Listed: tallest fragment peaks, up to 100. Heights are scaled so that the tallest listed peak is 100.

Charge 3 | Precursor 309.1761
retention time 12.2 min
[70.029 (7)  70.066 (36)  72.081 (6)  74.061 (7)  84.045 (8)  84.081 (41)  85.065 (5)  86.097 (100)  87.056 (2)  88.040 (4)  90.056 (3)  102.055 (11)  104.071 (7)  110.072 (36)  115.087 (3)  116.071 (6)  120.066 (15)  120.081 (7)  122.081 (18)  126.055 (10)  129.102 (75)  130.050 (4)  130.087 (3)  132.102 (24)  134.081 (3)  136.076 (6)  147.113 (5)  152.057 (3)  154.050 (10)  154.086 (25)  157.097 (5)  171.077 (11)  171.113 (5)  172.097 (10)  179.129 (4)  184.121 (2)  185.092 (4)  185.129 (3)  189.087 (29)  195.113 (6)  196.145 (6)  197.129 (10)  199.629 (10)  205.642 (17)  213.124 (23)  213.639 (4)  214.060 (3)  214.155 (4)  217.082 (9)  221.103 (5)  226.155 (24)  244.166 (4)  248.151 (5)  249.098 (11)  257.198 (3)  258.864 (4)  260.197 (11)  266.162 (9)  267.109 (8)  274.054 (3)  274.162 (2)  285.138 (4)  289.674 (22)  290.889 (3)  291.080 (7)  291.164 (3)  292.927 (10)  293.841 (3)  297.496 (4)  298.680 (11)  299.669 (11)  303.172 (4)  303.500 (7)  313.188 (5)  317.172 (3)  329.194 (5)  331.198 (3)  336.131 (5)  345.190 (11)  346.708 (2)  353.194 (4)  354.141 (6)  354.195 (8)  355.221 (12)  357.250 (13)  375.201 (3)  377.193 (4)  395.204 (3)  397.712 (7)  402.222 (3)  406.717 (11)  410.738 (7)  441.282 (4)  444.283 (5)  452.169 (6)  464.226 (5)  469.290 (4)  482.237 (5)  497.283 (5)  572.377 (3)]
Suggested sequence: SEHKSPKL - high, 99%
Modified residues: none | Calculated monoisotopic mass: 924.5029 Da | Intensity explained: 42% | Backbone bonds with an ion: 6 of 7 | Source protein: Protein FAM161A (FAM161A, Q3B820) | Position in protein: 443-450 | Taxon: Homo sapiens | Observed mass: 924.506 Da | Residues whose order the peaks leave open: S1-E2
Assignments:
- 132.10: y1
- 260.20: y2
- 357.25: y3
- 179.13: y3(2+)
- 444.28: y4
- 572.38: y5
- 355.22: y6(2+)
- 217.08: b2
- 354.14: b3
- 482.24: b4
- 285.14: b5(2+)
- 397.71: b7(2+)
- 213.64: y4-18(2+)
- 346.71: y6-17(2+)
- 410.74: y7-18(2+)
- 336.13: b3-18
- 464.23: b4-18
- 189.09: a2
- 303.17: p-18(3+)
- 303.50: p-17(3+)
- 313.19: internal KSP
- 353.19: internal HKS
- 377.19: internal EHK-18
- 395.20: internal EHK
- 441.28: internal KSPK
- 70.07: P immonium
- 84.05: E-18 immonium
- 84.08: K-17 immonium
- 86.10: L/I immonium
- 102.06: E immonium
- 110.07: H immonium

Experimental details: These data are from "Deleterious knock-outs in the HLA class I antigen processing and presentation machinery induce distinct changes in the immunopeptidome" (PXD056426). Sample origin: Homo sapiens. Recorded for this sample: strain: HAP1; material: cultured cells; extract: HLA class I immunopeptides (W6/32 immunoprecipitation). These are peptides measured without any protease digest. Instrument and fragmentation method: Q Exactive HF, HCD.